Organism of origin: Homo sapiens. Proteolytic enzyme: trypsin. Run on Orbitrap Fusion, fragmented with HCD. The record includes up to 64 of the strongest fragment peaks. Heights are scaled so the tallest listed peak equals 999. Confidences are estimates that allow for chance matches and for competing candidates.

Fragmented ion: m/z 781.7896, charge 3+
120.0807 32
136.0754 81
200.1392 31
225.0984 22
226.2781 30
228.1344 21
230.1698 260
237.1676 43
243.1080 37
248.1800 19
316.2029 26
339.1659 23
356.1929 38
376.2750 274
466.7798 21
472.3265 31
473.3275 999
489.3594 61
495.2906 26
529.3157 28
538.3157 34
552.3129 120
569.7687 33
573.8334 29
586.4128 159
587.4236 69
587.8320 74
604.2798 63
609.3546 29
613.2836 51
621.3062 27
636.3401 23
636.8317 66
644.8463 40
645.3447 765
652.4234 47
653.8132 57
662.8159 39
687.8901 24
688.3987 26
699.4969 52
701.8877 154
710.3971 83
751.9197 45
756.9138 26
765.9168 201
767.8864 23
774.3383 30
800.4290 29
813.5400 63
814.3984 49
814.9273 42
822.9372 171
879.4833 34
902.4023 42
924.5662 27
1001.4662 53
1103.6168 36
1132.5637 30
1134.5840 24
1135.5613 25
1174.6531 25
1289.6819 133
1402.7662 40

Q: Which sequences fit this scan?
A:
- (tmt)-K(tmt)NSGSGNADLQNLLPK(tmt) (0.99)

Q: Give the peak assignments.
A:
  376.2750 y1 +K(tmt)
  473.3275 y2 +P
  237.1676 y2(2+)
  586.4128 y3 +L
  699.4969 y4 +L
  813.5400 y5 +N
  587.4236 b1 +(tmt)-K(tmt)
  466.7798 b5(2+)
  495.2906 b6(2+) +G
  1103.6168 b7 +N
  552.3129 b7(2+)
  1174.6531 b8 +A
  587.8320 b8(2+)
  1289.6819 b9 +D
  645.3447 b9(2+)
  1402.7662 b10 +L
  701.8877 b10(2+)
  765.9168 b11(2+) +Q
  822.9372 b12(2+) +N
  879.4833 b13(2+) +L
  924.5662 y6-17
  636.3401 b9-18(2+)
  636.8317 b9-17(2+)
  756.9138 b11-18(2+)
  200.1392 internal NL-28
  228.1344 internal NL
  243.1080 internal QN
  356.1929 internal LQN
  230.1698 cleaved tag

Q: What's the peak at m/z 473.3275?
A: m/z: 473.3275 | Ion: y2 | Description: the last 2 residues (PK), charge 1+

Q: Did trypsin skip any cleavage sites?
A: 1, located after K1.

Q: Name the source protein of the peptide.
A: Triple functional domain protein (TRIO, O75962), residues 295 to 310.